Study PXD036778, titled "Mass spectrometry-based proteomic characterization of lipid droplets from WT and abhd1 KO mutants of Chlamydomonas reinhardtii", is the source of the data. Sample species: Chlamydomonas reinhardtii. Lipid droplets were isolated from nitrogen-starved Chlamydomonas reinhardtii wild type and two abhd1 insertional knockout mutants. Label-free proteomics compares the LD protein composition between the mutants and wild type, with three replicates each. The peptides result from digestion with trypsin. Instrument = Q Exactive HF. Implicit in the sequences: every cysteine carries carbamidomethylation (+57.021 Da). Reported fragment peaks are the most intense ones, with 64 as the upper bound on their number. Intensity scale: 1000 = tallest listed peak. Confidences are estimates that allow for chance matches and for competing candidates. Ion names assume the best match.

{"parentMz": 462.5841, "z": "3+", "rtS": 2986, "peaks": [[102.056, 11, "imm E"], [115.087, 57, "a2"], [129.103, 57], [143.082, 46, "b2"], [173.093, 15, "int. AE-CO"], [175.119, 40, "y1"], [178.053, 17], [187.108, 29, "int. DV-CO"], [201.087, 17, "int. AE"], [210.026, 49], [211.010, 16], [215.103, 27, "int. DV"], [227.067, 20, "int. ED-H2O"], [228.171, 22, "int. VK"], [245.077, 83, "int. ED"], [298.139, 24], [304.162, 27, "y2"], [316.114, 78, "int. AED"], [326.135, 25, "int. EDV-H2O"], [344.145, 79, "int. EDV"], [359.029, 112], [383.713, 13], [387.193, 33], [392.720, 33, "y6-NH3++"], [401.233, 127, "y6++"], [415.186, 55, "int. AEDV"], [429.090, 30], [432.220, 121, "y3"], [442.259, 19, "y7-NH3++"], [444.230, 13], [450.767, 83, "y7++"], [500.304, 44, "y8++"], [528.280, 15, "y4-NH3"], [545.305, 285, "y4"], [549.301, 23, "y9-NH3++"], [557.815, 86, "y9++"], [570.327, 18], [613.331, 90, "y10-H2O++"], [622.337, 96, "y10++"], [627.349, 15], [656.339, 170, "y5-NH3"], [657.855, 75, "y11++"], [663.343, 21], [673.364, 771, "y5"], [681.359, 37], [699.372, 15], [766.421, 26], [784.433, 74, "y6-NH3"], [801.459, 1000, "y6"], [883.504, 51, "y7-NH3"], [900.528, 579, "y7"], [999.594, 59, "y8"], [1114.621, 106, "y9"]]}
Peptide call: AAEDVVKQIQER - near certain, 99%
Modifications: none | Formula: C58H100N18O21 | Mass error: -0.4 ppm | Bonds covered: 11 of 11 | From protein: Uncharacterized protein (CHLRE_16g685400v5, A8ISA5) | Residues: 44-55 | Observed mass: 1384.730 Da